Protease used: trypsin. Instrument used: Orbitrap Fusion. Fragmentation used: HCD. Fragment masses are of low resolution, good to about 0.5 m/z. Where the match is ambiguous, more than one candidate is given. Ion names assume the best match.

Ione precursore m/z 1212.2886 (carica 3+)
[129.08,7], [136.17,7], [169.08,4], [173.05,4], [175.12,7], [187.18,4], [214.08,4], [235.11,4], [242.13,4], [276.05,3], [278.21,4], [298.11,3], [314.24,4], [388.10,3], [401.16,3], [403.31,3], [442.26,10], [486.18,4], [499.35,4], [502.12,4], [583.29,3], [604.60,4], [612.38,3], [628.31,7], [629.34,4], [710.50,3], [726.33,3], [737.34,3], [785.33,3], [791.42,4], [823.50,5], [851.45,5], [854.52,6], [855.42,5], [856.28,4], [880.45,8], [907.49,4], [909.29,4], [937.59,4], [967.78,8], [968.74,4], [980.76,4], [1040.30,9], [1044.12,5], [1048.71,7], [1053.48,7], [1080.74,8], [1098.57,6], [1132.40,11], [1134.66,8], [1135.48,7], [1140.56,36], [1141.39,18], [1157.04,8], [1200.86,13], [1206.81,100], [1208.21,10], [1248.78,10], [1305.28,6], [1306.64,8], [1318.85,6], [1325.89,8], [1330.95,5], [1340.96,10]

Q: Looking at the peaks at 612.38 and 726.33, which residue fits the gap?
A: A residue mass of 114.04, that of asparagine (N), matches the observed gap of 113.95.

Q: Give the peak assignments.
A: {"175.12": "y1", "442.26": "y4", "612.38": "y6", "726.33": "y7", "854.52": "y8", "967.78": "y9", "1080.74": "y10", "1330.95": "y12", "880.45": "y16++", "1040.30": "y19++", "1248.78": "y22++", "1305.28": "y23++", "1340.96": "y24++", "242.13": "b2", "499.35": "b4", "583.29": "b5-NH3", "710.50": "b7-H2O", "937.59": "b9-H2O", "1325.89": "b24-H2O++", "968.74": "y9 isotope"}

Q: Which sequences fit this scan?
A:
1. QIKETGANLAICQWGFDDEANHLLLQNGLPAVR (confidence 99%)

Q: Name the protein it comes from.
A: T-complex protein 1 subunit epsilon (Cct5, P80316), residues 291 to 323.